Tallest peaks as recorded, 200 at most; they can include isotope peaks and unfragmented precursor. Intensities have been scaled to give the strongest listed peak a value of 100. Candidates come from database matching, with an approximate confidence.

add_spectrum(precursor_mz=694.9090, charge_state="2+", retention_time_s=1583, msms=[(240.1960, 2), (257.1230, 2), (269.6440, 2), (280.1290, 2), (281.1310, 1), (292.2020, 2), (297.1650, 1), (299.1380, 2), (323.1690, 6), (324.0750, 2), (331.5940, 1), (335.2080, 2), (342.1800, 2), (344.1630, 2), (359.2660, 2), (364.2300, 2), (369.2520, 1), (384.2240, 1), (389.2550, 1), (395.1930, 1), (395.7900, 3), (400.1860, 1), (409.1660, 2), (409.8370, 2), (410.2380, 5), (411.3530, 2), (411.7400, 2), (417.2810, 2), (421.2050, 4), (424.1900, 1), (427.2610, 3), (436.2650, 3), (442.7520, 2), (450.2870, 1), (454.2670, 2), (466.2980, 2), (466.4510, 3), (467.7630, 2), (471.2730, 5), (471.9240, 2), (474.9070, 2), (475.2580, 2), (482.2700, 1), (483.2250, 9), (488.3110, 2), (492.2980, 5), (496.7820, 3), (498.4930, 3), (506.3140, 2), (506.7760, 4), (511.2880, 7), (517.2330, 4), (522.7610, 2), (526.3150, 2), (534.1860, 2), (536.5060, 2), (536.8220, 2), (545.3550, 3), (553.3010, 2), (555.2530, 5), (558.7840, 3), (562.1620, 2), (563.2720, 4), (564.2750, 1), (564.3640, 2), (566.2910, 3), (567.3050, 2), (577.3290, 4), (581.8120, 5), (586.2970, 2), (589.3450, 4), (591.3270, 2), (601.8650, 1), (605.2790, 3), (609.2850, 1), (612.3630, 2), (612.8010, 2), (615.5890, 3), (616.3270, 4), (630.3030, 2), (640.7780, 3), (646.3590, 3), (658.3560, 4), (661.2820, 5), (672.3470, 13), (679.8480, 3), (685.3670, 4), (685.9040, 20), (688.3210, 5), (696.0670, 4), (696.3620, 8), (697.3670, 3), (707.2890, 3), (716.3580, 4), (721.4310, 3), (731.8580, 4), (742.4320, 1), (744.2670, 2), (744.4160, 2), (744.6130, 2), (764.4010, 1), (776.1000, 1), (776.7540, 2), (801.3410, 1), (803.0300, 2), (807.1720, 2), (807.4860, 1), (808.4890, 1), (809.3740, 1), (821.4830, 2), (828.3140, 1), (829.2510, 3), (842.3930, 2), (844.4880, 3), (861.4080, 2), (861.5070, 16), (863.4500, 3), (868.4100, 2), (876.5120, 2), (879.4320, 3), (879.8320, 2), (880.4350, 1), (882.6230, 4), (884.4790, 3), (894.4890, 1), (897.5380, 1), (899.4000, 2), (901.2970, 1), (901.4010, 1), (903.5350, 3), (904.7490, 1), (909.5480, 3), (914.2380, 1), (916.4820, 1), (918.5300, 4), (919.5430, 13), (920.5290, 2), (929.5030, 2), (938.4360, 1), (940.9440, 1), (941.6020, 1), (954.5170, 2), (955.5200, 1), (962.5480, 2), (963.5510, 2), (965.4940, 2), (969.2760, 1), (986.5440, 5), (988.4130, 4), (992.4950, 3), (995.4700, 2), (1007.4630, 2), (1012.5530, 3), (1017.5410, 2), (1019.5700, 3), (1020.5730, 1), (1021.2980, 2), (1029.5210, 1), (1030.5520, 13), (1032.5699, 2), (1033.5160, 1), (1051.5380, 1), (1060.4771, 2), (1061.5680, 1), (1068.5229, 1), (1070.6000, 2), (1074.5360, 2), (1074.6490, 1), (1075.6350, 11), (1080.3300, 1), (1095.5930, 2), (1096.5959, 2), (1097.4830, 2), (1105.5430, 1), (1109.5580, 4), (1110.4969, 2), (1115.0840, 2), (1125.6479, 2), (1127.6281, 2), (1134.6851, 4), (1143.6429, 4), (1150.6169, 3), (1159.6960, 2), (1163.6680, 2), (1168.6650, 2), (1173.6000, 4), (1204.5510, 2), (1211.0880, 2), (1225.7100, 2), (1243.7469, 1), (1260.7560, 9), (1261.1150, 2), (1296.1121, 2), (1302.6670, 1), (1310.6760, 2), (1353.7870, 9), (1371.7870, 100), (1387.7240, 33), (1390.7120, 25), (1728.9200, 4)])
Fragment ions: 359.2660: y3, 488.3110: y4, 861.5070: y7, 962.5480: y8, 1075.6350: y9, 1260.7560: y10, 427.2610: b3, 1030.5520: b8, 1143.6429: b9, 471.2730: y4-NH3, 844.4880: y7-NH3, 1243.7469: y10-NH3, 410.2380: b3-NH3, 511.2880: b4-NH3, 721.4310: b6-NH3, 884.4790: b7-NH3, 442.7520: b7-NH3 2+, 1012.5530: b8-H2O, 506.7760: b8-H2O 2+, 1125.6479: b9-H2O, 685.9040: precursor-H2O 2+, 475.2580: internal-TPLY, 963.5510: y8 iso1
Candidate: QK(cam)LTPLYELVK
Chance of being right: 0.65
Runners-up: (cam)-QKLTPLYELVK (prob. 0.25)
Same sequence; the site is what is uncertain.
Taxon: Homo sapiens
Measured neutral mass: 1387.803 Da

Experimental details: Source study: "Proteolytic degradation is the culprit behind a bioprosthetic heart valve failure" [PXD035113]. The origin of the sample is Homo sapiens. Proteolysis: trypsin. Acquired on maXis.